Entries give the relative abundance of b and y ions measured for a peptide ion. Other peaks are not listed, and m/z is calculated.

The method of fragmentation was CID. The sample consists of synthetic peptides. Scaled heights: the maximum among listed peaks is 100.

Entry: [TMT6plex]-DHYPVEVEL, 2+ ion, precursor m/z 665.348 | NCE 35
261.145 = 1 [y2+]
345.197 = 2 [b1+]
360.213 = 2 [y3+]
371.690 = 2 [b4++]
421.224 = 8 [b5++]
482.256 = 5 [b2+]
485.745 = 45 [b6++]
489.255 = 3 [y4+]
535.279 = 36 [b7++]
588.324 = 2 [y5+]
599.801 = 100 [b8++]
645.319 = 25 [b3+]
685.377 = 9 [y6+]
841.441 = 11 [b5+]
848.440 = 3 [y7+]
970.483 = 13 [b6+]
985.499 = 1 [y8+]
1069.552 = 8 [b7+]

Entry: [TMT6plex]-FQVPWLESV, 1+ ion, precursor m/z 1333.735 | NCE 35
377.239 = 2 [b1+]
505.297 = 52 [b2+]
604.366 = 100 [b3+]
701.418 = 3 [b4+]
730.377 = 22 [y6+]
829.445 = 6 [y7+]
887.498 = 28 [b5+]
957.504 = 2 [y8+]
1000.582 = 58 [b6+]
1129.624 = 90 [b7+]
1216.656 = 52 [b8+]

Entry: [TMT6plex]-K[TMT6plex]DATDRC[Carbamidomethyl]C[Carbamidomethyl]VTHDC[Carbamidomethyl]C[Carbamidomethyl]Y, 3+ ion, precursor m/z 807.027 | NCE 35
294.218 = 1 [b1++]
342.112 = 12 [y2+]
351.731 = 20 [b2++]
387.250 = 1 [b3++]
428.142 = 1 [y6++]
437.774 = 2 [b4++]
495.287 = 21 [b5++]
502.142 = 12 [y3+]
573.338 = 8 [b6++]
587.428 = 12 [b1+]
617.169 = 6 [y4+]
637.706 = 2 [y9++]
653.353 = 2 [b7++]
702.455 = 42 [b2+]
715.757 = 21 [y10++]
733.368 = 23 [b8++]
754.228 = 43 [y5+]
773.492 = 17 [b3+]
782.902 = 43 [b9++]
833.426 = 32 [b10++]
855.276 = 21 [y6+]
859.313 = 29 [y13++]
874.540 = 2 [b4+]
901.956 = 29 [b11++]
916.826 = 5 [y14++]
954.344 = 6 [y7+]
959.469 = 100 [b12++]
989.567 = 23 [b5+]
1039.484 = 7 [b13++]
1114.375 = 2 [y8+]
1274.406 = 1 [y9+]
1430.507 = 5 [y10+]
1717.619 = 2 [y13+]

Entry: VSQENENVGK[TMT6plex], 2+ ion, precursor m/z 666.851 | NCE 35
376.276 = 21 [y1+]
388.229 = 1 [y5++]
433.297 = 100 [y2+]
444.209 = 6 [b4+]
445.251 = 1 [y6++]
509.772 = 1 [y7++]
532.366 = 19 [y3+]
558.252 = 13 [b5+]
573.801 = 22 [y8++]
617.317 = 16 [y9++]
646.409 = 47 [y4+]
687.294 = 5 [b6+]
775.451 = 10 [y5+]
801.337 = 6 [b7+]
889.494 = 17 [y6+]
900.406 = 26 [b8+]
957.427 = 5 [b9+]
1018.537 = 7 [y7+]